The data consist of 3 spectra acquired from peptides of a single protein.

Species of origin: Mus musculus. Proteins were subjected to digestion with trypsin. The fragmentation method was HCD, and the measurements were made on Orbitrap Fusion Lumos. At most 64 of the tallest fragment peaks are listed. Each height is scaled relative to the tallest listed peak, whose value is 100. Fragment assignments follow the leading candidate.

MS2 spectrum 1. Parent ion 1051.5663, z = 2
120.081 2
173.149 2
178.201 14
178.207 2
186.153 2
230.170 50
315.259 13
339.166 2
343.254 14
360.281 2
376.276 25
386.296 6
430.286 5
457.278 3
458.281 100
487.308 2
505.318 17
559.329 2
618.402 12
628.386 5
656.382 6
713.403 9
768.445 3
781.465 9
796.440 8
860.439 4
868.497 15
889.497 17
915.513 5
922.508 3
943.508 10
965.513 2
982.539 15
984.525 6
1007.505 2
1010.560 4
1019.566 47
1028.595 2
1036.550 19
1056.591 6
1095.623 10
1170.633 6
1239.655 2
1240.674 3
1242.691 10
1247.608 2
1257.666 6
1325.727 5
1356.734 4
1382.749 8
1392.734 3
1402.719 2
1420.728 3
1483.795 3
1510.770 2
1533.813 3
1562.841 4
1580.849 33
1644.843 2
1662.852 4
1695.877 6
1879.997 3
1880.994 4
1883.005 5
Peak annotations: y1 376.276 | y2 505.318 | y3 618.402 | y4 781.465 | y5 868.497 | y6 982.539 | y7 1095.623 | y8 1242.691 | y12 1644.843 | b1 343.254 | b2 458.281 | b4 656.382 | b5 713.403 | b6 860.439 | b7 1007.505 | y2-H2O 487.308 | y6-NH3 965.513 | y9-CH4SO 1325.727 | y10-CH4SO 1382.749 | y11-CH4SO 1483.795 | y12-CH4SO 1580.849 | y13-CH4SO 1695.877 | b6-CH4SO 796.440 | b7-CH4SO 943.508 | b8-CH4SO 1056.591 | b9-CH4SO 1170.633 | b10-CH4SO 1257.666 | b11-CH4SO 1420.728 | b12-CH4SO 1533.813 | b13-CH4SO 1662.852 | a1 315.259 | a2 430.286 | a4 628.386 | p-CH4SO^2+ 1019.566 | immonium F 120.081 | tag ion 230.170
Matches:
1. [TMT6plex]-LDPTGM[Oxidation]FLNSYLEK[TMT6plex], probability 99%

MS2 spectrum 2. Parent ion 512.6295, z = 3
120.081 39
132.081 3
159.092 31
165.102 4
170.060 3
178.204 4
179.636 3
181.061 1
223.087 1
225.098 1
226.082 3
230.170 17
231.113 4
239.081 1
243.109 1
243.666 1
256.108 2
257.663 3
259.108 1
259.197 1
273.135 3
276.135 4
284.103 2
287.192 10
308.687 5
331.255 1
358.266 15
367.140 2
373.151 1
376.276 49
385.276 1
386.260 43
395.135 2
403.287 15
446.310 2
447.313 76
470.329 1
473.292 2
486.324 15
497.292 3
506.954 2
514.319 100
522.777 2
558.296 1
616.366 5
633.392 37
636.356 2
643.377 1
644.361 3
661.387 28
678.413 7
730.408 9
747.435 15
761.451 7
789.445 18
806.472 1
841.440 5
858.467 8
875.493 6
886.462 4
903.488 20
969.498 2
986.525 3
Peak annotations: y1 376.276 | y2 447.313 | y3 633.392 | y4 747.435 | y5 875.493 | b1 287.192 | b2 386.260 | b3 514.319 | b4 661.387 | b5 789.445 | b6 903.488 | y3-NH3 616.366 | y3-NH3^2+ 308.687 | y4-NH3 730.408 | y5-NH3 858.467 | b3-NH3 497.292 | b4-H2O 643.377 | b4-NH3 644.361 | b6-NH3 886.462 | a1 259.197 | a2 358.266 | a3 486.324 | a5 761.451 | p-NH3^3+ 506.954 | internal QN 243.109 | internal QF 276.135 | immonium F 120.081 | immonium W 159.092 | tag ion 230.170
Matches:
1. [TMT6plex]-GVQFQNWAK[TMT6plex], probability 99%

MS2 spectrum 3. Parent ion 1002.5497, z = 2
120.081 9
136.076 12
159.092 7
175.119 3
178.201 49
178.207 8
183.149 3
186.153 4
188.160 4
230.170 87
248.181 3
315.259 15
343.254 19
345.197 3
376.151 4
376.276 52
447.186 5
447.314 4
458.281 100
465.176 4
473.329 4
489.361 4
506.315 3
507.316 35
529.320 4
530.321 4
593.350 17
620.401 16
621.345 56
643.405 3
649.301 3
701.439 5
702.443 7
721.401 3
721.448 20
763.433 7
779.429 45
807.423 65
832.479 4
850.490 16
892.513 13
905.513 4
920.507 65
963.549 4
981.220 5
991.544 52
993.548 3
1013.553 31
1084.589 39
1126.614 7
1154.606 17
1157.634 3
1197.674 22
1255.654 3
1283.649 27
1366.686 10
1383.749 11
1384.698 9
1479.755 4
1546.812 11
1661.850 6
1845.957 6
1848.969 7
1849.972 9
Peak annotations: y1 376.276 | y2 507.316 | y3 620.401 | y4 721.448 | y5 850.490 | y6 1013.553 | y7 1084.589 | y8 1197.674 | y9 1383.749 | y10 1546.812 | y11 1661.850 | b1 343.254 | b2 458.281 | b3 621.345 | b4 807.423 | b5 920.507 | b6 991.544 | b7 1154.606 | b8 1283.649 | b9 1384.698 | y5-H2O 832.479 | b9-H2O 1366.686 | a1 315.259 | a3 593.350 | a4 779.429 | a5 892.513 | a6 963.549 | a7 1126.614 | a8 1255.654 | p-H2O^2+ 993.548 | internal DYW 465.176 | immonium Y 136.076 | immonium W 159.092 | tag ion 230.170
Matches:
1. [TMT6plex]-LDYWLAYETIMK[TMT6plex], probability 99%

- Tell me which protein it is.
  L-gulonolactone oxidase (Gulo, P58710).

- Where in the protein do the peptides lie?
  GVQFQNWAK (7-15), LDYWLAYETIMK (377-388), LDPTGMFLNSYLEK (424-437).

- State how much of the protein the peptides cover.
  Out of 440 residues, 35; that is 8%.